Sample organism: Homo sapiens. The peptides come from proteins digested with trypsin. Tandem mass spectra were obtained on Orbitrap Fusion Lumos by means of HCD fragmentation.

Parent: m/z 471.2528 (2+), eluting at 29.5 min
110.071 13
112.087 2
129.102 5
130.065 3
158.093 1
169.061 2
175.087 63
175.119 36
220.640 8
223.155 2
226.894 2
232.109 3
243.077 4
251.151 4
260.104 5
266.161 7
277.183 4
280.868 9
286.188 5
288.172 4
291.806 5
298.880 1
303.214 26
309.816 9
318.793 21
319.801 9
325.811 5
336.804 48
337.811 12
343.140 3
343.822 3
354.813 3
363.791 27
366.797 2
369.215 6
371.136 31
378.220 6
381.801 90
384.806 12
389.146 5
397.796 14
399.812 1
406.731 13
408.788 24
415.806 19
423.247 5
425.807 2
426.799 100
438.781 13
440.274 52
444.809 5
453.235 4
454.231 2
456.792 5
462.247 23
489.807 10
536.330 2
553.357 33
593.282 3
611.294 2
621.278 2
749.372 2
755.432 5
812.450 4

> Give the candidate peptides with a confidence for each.
EGW[Oxidation]LHKR [very likely]

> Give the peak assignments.
- immonium H, 110.071
- immonium R-17, 112.087
- y1-17, 158.093
- b2-18, 169.061
- y1, 175.119
- y4(2+), 277.183
- y2-17, 286.188
- y2, 303.214
- b3-18, 371.136
- y5(2+), 378.220
- b3, 389.146
- y6(2+), 406.731
- y3-17, 423.247
- y3, 440.274
- p-18(2+), 462.247
- y4-17, 536.330
- y4, 553.357
- b5-18, 621.278
- b6-18, 749.372
- y5, 755.432
- y6, 812.450

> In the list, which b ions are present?
b3.

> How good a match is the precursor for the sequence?
The deviation from the calculated m/z of 471.2512 is +3.3 ppm.

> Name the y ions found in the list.
y1, y2, y3, y4, y5 and y6.

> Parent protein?
RAC-beta serine/threonine-protein kinase (AKT2, P31751), residues 9 to 15 (other genes whose proteins hold it: 1).